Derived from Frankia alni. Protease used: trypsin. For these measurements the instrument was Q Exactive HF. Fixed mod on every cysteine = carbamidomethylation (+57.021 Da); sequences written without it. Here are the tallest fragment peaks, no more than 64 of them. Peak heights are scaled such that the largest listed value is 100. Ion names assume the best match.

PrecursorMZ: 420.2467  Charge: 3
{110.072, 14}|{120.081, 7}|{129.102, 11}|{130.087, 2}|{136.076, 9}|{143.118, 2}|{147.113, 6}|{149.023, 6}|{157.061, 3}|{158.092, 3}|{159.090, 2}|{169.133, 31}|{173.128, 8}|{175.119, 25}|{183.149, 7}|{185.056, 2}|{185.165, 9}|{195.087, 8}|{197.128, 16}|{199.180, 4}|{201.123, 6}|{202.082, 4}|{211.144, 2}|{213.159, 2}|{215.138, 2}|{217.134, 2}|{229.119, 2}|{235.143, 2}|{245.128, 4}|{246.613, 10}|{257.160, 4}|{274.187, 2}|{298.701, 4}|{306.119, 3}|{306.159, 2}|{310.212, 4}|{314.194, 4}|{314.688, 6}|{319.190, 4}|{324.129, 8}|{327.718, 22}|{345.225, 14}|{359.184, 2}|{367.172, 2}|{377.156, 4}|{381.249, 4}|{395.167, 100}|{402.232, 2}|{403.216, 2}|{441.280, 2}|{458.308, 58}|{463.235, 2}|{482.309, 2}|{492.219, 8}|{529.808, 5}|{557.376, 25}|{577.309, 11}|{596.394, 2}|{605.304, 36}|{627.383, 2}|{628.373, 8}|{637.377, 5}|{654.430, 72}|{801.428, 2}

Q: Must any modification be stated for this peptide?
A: No, none to report.

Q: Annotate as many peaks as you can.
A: 175.119 is y_1 +R | 274.187 is y_2 +V | 345.225 is y_3 +A | 458.308 is y_4 +L | 557.376 is y_5 +V | 654.430 is y_6 +P | 327.718 is y_6++ | 195.087 is b_2 +HG | 324.129 is b_3 +E | 395.167 is b_4 +A | 492.219 is b_5 +P | 246.613 is b_5++ | 605.304 is b_6 +L | 801.428 is b_8 +PV | 158.092 is y_1-NH3 | 257.160 is y_2-NH3 | 441.280 is y_4-NH3 | 306.119 is b_3-H2O | 377.156 is b_4-H2O | 367.172 is a_4 | 577.309 is a_6 | 169.133 is int. PV-CO | 183.149 is int. PL-CO | 185.165 is int. VL-CO | 197.128 is int. PV | 211.144 is int. PL | 213.159 is int. VL | 310.212 is int. LPV | 381.249 is int. PVLA | 110.072 is H immonium

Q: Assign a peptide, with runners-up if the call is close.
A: HGEAPLPVLAVR (99%)

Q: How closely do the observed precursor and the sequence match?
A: Using the theoretical m/z of 420.2471, one obtains an error of -0.9 ppm.

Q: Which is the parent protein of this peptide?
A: Ferredoxin oxidoreductase alpha subunit (FRAAL6799, Q0RAW8), residues 367 to 378.

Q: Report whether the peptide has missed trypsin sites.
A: None.